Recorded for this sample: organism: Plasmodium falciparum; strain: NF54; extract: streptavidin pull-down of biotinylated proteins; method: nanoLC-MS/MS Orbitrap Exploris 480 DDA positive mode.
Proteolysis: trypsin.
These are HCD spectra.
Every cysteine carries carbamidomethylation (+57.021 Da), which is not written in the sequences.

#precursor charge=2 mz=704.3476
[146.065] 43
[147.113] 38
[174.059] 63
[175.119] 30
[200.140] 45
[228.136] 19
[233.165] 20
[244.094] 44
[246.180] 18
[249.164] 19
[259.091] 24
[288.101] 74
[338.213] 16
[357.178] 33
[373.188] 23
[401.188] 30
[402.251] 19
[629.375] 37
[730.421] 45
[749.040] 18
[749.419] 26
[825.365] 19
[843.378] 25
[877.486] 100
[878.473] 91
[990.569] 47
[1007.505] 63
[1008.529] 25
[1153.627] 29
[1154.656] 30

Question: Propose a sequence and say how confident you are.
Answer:
- [Acetyl]-MNLEEFNELVK [almost certain]

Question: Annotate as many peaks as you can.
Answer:
  146.065 a(1)
  147.113 y(1)
  174.059 b(1)
  200.140 int. NL-CO
  228.136 int. NL
  244.094 int. NE
  246.180 y(2)
  259.091 int. EE
  288.101 b(2)
  357.178 int. NLE
  373.188 a(3)
  401.188 b(3)
  749.419 y(6)
  1007.505 y(8)

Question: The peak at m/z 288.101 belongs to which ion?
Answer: You are looking at b(2) at m/z 288.101, which corresponds to the first 2 residues (MN), charge 1+.

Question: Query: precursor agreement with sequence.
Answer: A theoretical m/z of 704.3449 puts the error at +3.9 ppm.

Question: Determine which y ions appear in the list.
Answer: y1, y2, y6 and y8.

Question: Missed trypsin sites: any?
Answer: No.